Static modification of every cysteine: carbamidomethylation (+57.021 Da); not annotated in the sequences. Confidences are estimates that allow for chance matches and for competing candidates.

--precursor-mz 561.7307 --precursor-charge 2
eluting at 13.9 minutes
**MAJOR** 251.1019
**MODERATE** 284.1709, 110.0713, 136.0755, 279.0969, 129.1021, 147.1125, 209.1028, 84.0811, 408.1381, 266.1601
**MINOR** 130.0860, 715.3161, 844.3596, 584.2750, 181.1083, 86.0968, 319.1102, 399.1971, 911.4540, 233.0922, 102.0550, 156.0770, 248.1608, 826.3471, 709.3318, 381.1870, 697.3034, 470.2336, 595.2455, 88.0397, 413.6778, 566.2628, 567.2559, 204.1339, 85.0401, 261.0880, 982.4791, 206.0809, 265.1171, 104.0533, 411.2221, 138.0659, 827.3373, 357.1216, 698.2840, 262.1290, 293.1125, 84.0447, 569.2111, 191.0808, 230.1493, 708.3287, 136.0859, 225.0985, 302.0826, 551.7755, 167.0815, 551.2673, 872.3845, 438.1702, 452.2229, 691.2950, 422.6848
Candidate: DYEMNAN(deam)HK (0.99)
Elemental formula: C46H67N13O18S; Error: +1.8 ppm; Neutral mass: 1121.447 Da
Interpreted peaks:
ion	m/z
Imm-E-H2O	84.0447
Imm-K-NH3	84.0811
a1	88.0397
Imm-E	102.0550
Imm-M	104.0533
Imm-H	110.0713
y1-H2O	129.1021
y1-NH3	130.0860
Imm-Y	136.0755
y1	147.1125
a2	251.1019
b2-H2O	261.0880
internal YE-CO	265.1171
y2-H2O	266.1601
b2	279.0969
y2	284.1709
internal YE	293.1125
y3-H2O	381.1870
y3	399.1971
b3	408.1381
y7-H2O 2+	413.6778
y7 2+	422.6848
internal NAN(deam)H	438.1702
y4-H2O	452.2229
y4	470.2336
y5-NH3	567.2559
y5	584.2750
y6-NH3	698.2840
y6	715.3161
y7-H2O	826.3471
y7-NH3	827.3373
y7	844.3596

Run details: Source organism: Homo sapiens. Digestion of the proteins employed trypsin. The technique used to fragment the peptides was HCD.